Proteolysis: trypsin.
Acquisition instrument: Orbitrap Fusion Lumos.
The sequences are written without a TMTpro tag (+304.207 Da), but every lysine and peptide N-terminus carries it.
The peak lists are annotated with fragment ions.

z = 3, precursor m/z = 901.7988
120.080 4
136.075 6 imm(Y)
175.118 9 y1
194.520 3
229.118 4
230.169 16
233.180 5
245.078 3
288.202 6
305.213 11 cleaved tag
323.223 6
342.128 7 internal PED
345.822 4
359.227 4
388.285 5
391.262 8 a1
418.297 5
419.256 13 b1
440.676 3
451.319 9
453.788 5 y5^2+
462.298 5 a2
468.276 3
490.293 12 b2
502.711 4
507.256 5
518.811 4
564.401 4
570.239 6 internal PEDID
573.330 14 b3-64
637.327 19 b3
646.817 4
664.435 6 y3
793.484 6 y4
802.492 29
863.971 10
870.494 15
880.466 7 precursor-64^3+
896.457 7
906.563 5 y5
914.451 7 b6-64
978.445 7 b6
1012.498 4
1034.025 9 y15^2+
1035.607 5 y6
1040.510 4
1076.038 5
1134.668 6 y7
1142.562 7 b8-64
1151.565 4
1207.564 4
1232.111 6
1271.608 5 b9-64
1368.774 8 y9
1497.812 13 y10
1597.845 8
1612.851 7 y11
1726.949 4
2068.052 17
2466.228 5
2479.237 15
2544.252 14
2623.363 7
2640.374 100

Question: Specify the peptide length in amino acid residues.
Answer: Number of residues: 18.

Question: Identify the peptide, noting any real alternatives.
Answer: {"NAM[Oxidation]PEDIDEYAVEIEGKR": "very high, 99%"}